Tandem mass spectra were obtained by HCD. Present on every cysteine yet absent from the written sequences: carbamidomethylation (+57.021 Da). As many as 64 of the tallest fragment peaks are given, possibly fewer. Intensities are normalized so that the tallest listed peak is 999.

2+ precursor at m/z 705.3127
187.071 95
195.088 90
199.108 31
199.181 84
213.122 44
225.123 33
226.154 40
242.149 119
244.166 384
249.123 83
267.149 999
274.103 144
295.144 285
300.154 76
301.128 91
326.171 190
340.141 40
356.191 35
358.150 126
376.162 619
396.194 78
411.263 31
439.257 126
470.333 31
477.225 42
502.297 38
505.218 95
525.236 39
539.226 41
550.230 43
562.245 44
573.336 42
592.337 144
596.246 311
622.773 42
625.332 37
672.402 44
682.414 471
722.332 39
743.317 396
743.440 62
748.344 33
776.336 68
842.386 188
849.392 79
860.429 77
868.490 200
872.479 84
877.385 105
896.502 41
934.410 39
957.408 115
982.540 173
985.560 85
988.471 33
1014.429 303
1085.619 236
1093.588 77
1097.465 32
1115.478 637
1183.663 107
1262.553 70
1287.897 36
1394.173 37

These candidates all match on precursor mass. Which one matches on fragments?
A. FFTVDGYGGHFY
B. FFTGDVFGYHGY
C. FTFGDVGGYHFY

It is B, FFTGDVFGYHGY. b and y ions that find a matching peak: 6 for A, 11 for B and 7 for C.

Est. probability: 99%
Peak labels: int(HG) = 195.088, int(FT) = 249.123, a2 = 267.149, int(TGD) = 274.103, b2 = 295.144, int(YH) = 301.128, y3-H2O = 358.150, y3 = 376.162, b3 = 396.194, int(FGYH) = 505.218, y4 = 539.226, b5-H2O = 550.230, y5 = 596.246, y11-H2O 2+ = 622.773, y6 = 743.317, y7 = 842.386, y8 = 957.408, y9 = 1014.429, y10-H2O = 1097.465, y10 = 1115.478, y11 = 1262.553